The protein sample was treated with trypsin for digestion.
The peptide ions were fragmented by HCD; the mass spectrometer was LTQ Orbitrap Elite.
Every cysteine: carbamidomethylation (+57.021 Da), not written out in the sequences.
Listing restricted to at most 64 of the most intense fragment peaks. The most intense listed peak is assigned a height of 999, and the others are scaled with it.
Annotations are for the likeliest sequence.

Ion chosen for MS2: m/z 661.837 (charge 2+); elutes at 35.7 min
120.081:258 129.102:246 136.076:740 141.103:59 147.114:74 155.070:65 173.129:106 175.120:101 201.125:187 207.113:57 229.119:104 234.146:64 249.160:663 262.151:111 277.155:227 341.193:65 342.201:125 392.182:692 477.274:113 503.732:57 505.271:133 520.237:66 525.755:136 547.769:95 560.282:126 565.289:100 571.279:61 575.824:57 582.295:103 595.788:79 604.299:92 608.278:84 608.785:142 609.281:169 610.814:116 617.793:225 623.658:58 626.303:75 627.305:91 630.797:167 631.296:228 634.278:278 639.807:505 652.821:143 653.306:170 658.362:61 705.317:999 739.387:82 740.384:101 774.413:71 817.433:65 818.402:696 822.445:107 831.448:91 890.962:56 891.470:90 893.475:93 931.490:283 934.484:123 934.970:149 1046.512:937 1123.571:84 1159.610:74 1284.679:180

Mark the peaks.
[(175.120, "y1 +R"), (262.151, "y2 +S"), (520.237, "y4 +EE"), (634.278, "y5 +N"), (705.317, "y6 +A"), (818.402, "y7 +I"), (931.490, "y8 +L"), (1046.512, "y9 +D"), (1159.610, "y10 +L"), (277.155, "b2 +YL"), (392.182, "b3 +D"), (505.271, "b4 +L"), (249.160, "a2"), (477.274, "a4"), (652.821, "precursor-H2O^2+"), (201.125, "int(LD-CO)"), (229.119, "int(LD)"), (342.201, "int(LDL)"), (136.076, "imm. Y")]

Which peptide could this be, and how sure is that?
YLDLIANEESR
Probability correct: 0.90

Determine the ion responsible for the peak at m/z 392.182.
For m/z 392.182, the assignment is b3: the first 3 residues (YLD), charge 1+.